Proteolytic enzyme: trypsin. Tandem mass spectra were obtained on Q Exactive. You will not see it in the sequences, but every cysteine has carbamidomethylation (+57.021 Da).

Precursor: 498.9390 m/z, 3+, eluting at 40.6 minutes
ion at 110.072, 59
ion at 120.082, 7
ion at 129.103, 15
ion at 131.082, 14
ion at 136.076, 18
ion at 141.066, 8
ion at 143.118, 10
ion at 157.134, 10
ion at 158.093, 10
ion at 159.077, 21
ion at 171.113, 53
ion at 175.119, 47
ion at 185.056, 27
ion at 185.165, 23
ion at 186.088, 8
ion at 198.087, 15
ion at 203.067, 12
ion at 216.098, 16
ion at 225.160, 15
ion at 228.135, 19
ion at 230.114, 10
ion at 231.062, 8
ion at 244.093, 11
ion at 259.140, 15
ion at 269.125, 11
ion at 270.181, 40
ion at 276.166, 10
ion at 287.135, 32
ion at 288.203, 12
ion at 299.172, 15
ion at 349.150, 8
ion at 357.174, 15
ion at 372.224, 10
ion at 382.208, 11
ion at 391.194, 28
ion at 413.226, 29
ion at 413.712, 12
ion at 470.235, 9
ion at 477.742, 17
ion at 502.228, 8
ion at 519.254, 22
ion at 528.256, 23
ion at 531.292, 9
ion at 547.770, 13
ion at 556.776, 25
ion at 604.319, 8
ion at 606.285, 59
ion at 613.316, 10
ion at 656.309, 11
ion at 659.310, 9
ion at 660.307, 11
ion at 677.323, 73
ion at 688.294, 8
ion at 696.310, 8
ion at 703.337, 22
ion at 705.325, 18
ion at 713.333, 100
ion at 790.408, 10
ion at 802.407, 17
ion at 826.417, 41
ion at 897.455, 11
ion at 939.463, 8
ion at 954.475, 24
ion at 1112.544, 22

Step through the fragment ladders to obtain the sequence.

In neutral form, the 3+ precursor at m/z 498.9390 has a mass of 1493.795 Da.

The y ions, taken from the C-terminus, build up from water plus a proton (19.018):
y1 175.119: +156.101 = R
y2 276.166: +101.047 = T
y3 413.226: +137.060 = H
y4 528.256: +115.030 = D
y5 656.309: +128.053 = Q
y6 713.333: +57.024 = G
y7 826.417: +113.084 = L/I
y8 897.455: +71.038 = A
y9 954.475: +57.020 = G
y11 1112.544: +158.069 = a mass that would fit A + S, or G + T
Remaining mass between the last y ion and MH+: 382.26 = a gap of unknown composition

The b-ion series, read from the N-terminus, with a start of 1.007 (one proton):
b2 171.113: +170.106 = a mass that would fit A + V, or G + L/I
b3 270.181: +99.068 = V

Across the two ladders, b 270.181 to the complement of y 1112.544: 113.08 = L/I

Together the steps give <gap 170.106>VL<gap 158.069>GALGQDHTR, with each open stretch written as its mass. Leu and Ile weigh the same, so both are written L.

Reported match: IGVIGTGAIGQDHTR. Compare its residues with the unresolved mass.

IG weighs 170.106, for the gap of 170.106.
GT weighs 158.069, for the gap of 158.069.
Calculated mass 1493.795 Da; observed 1493.795 Da.

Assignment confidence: 99%
Assigned peaks: 713.333 is y6, 110.072 is H immonium, 171.113 is b2, 175.119 is y1, 826.417 is y7, 270.181 is b3, 287.135 is int(GTGA), 413.226 is y3, 556.776 is y11^2, 954.475 is y9, 528.256 is y4, 1112.544 is y11, 159.077 is int(GT), 477.742 is y9^2, 216.098 is int(GTG), 198.087 is int(GTG-H2O), 259.140 is y2-NH3, 357.174 is y6^2, 131.082 is int(GT-CO), 547.770 is y11-H2O^2, 413.712 is y7^2, 244.093 is int(QD), 656.309 is y5, 897.455 is y8, 613.316 is y12^2, 276.166 is y2, 143.118 is a2, 230.114 is int(TGA), 158.093 is y1-NH3, 186.088 is int(GQ), 141.066 is int(GT-H2O), 604.319 is y12-H2O^2, 696.310 is y6-NH3
Probably mixed in: INAYNELASQSER [z=3] - 228.135 is b2, 299.172 is b3, 391.194 is y3, 519.254 is y4, 606.285 is y5, 677.323 is y6, 705.325 is b6, 790.408 is y7